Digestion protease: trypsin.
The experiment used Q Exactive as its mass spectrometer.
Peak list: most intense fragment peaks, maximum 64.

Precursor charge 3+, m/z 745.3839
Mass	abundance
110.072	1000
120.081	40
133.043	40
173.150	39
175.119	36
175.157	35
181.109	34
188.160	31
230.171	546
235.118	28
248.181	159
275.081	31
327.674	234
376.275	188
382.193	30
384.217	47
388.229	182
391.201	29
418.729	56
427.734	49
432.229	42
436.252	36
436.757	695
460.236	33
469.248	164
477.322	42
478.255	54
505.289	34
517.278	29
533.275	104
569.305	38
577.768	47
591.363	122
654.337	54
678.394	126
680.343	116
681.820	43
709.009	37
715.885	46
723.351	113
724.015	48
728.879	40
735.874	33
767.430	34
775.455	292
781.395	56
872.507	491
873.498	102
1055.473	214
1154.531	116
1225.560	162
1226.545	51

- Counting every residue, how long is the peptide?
  Length: 16 residues.

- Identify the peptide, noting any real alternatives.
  {"[+229.1629]-SDTFTC[+57.0215]NVAHPPSNTK[+229.1629]": "99%"}

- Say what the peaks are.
  imm(H) at 110.072; y_6++ at 436.757; tag ion at 230.171; y_6+ at 872.507; y_5+ at 775.455; b_7+ at 1055.473; y_1+ at 376.275; y_5++ at 388.229; b_9+ at 1225.560; y_4+ at 678.394; y_3+ at 591.363; b_4+ at 680.343; b_8+ at 1154.531; b_3+ at 533.275; b_5+ at 781.395; b_10++ at 681.820; b_2+ at 432.229; y_2+ at 477.322; imm(F) at 120.081; imm(C(cam)) at 133.043; y_7++ at 505.289; int C[+57.0215]N at 275.081; int HP at 235.118

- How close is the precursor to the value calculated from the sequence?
  Error +4.3 ppm vs. calculated m/z 745.3807.

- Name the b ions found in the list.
  b2, b3, b4, b5, b7, b8, b9 and b10.